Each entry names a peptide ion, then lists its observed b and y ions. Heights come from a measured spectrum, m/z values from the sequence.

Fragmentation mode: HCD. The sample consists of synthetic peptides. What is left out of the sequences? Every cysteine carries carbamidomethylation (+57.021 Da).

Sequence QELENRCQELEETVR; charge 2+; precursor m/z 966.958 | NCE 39
#1 175.119 / 100 "y1"
#2 258.108 / 34 "b2"
#3 375.235 / 37 "y3"
#4 504.278 / 43 "y4"
#5 633.320 / 14 "y5"
#6 717.344 / 47 "y11++"
#7 746.404 / 27 "y6"
#8 838.407 / 28 "y13++"
#9 875.447 / 12 "y7"
#10 1003.505 / 10 "y8"
#11 1163.536 / 39 "y9"
#12 1429.638 / 16 "b11"

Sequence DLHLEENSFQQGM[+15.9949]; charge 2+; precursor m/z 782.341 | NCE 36
#1 166.053 / 85 "y1"
#2 223.075 / 95 "y2"
#3 229.118 / 3 "b2"
#4 351.133 / 18 "y3"
#5 366.177 / 100 "b3"
#6 469.714 / 4 "b8++"
#7 479.192 / 3 "y4"
#8 479.261 / 39 "b4"
#9 543.249 / 2 "b9++"
#10 608.304 / 44 "b5"
#11 671.307 / 3 "b11++"
#12 737.346 / 34 "b6"
#13 851.389 / 24 "b7"
#14 938.421 / 27 "b8"
#15 1085.490 / 9 "b9"
#16 1213.548 / 10 "b10"

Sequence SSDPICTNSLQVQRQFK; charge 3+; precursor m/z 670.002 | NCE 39
#1 147.113 / 39 "y1"
#2 175.071 / 40 "b2"
#3 290.098 / 22 "b3"
#4 294.181 / 25 "y2"
#5 387.151 / 15 "b4"
#6 422.240 / 9 "y3"
#7 500.235 / 6 "b5"
#8 523.809 / 6 "y8++"
#9 567.325 / 14 "y9++"
#10 578.341 / 42 "y4"
#11 624.346 / 14 "y10++"
#12 674.870 / 27 "y11++"
#13 706.399 / 59 "y5"
#14 754.886 / 79 "y12++"
#15 805.468 / 90 "y6"
#16 811.428 / 16 "y13++"
#17 859.954 / 14 "y14++"
#18 933.526 / 100 "y7"
#19 1046.611 / 37 "y8"
#20 1133.643 / 42 "y9"
#21 1247.686 / 42 "y10"
#22 1348.733 / 37 "y11"
#23 1508.764 / 30 "y12"

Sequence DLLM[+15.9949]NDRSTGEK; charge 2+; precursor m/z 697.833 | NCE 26
#1 147.113 / 75 "y1"
#2 229.118 / 41 "b2"
#3 276.155 / 4 "y2"
#4 333.177 / 22 "y3"
#5 342.202 / 23 "b3"
#6 434.225 / 6 "y4"
#7 489.238 / 6 "b4"
#8 521.257 / 6 "y5"
#9 527.235 / 27 "y9++"
#10 583.777 / 94 "y10++"
#11 624.780 / 14 "b11++"
#12 640.319 / 100 "y11++"
#13 677.358 / 45 "y6"
#14 718.308 / 19 "b6"
#15 792.385 / 6 "y7"
#16 874.409 / 5 "b7"
#17 906.428 / 29 "y8"
#18 1053.463 / 33 "y9"
#19 1062.488 / 14 "b9"
#20 1119.510 / 7 "b10"
#21 1166.547 / 12 "y10"
#22 1248.552 / 63 "b11"

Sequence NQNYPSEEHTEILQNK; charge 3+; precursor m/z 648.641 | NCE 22
#1 147.113 / 1 "y1"
#2 243.109 / 34 "b2"
#3 261.156 / 2 "y2"
#4 357.152 / 8 "b3"
#5 389.214 / 1 "y3"
#6 491.769 / 2 "y8++"
#7 502.298 / 2 "y4"
#8 520.215 / 16 "b4"
#9 550.226 / 1 "b9++"
#10 556.291 / 4 "y9++"
#11 600.749 / 1 "b10++"
#12 615.382 / 1 "y5"
#13 620.812 / 2 "y10++"
#14 664.328 / 7 "y11++"
#15 712.854 / 100 "y12++"
#16 744.425 / 1 "y6"
#17 794.386 / 36 "y13++"
#18 842.384 / 2 "b14++"
#19 845.473 / 2 "y7"
#20 851.408 / 85 "y14++"
#21 1424.702 / 1 "y12"

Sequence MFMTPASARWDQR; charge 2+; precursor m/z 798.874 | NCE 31
#1 175.119 / 10 "y1"
#2 279.116 / 14 "b2"
#3 303.178 / 100 "y2"
#4 410.157 / 6 "b3"
#5 543.776 / 6 "y9++"
#6 659.820 / 3 "y11++"
#7 733.354 / 4 "y12++"
#8 1086.544 / 6 "y9"
#9 1294.571 / 50 "b11"
#10 1422.629 / 3 "b12"

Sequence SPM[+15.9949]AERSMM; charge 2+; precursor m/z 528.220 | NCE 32
#1 150.058 / 16 "y1"
#2 185.092 / 18 "b2"
#3 281.099 / 3 "y2"
#4 332.127 / 5 "b3"
#5 344.658 / 5 "b6++"
#6 388.174 / 6 "b7++"
#7 403.165 / 3 "b4"
#8 436.177 / 3 "y7++"
#9 453.694 / 3 "b8++"
#10 484.704 / 100 "y8++"
#11 524.232 / 12 "y4"
#12 653.275 / 24 "y5"
#13 724.312 / 82 "y6"
#14 775.340 / 6 "b7"
#15 871.347 / 42 "y7"
#16 906.381 / 5 "b8"
#17 968.400 / 2 "y8"